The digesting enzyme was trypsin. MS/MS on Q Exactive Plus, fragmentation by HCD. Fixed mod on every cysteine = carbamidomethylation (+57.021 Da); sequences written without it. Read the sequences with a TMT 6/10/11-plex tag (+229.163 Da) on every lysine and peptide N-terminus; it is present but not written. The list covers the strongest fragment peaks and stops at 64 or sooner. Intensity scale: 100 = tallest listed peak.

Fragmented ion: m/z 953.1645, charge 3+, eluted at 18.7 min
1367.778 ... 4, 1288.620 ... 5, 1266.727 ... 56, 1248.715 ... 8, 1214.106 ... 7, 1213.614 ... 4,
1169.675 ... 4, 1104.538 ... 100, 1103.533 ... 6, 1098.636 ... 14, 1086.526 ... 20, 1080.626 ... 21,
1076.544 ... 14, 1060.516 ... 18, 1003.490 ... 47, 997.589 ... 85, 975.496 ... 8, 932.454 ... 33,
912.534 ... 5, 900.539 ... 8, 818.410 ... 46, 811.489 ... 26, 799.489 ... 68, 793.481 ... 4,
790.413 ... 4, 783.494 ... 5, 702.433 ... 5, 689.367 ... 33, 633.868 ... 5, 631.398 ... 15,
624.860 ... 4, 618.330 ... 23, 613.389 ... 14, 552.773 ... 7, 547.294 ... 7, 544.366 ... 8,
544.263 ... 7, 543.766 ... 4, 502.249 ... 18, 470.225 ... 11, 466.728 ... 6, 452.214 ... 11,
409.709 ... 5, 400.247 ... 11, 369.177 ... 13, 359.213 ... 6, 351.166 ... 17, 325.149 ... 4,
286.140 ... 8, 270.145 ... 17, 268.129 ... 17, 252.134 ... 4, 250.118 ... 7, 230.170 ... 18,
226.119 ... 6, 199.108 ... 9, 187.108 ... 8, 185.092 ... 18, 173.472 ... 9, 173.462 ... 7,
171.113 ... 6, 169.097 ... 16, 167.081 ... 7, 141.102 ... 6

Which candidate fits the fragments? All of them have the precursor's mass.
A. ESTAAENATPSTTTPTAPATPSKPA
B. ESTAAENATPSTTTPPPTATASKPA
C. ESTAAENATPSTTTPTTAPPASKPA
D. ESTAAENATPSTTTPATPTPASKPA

ESTAAENATPSTTTPATPTPASKPA, choice D.

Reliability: 99%
Fragment ions: 187.108 y2, 544.366 y3, 631.398 y4, 702.433 y5, 799.489 y6, 400.247 y6++, 900.539 y7, 997.589 y8, 1098.636 y9, 1169.675 y10, 1266.727 y11, 633.868 y11++, 1367.778 y12, 359.213 b1, 547.294 b3, 618.330 b4, 689.367 b5, 818.410 b6, 932.454 b7, 1003.490 b8, 1104.538 b9, 1288.620 b11, 169.097 y2-H2O, 613.389 y4-H2O, 1080.626 y9-H2O, 1248.715 y11-H2O, 624.860 y11-H2O++, 1076.544 y20-NH3++, 1086.526 b9-H2O, 790.413 a6, 975.496 a8, 167.081 int. PS-H2O, 171.113 int. TP-CO, 185.092 int. PS, 199.108 int. TP, 252.134 int. ATP-H2O, 268.129 int. TPS-H2O, 270.145 int. ATP, 286.140 int. TPS, 811.489 int. PTPASK, 230.170 whole tag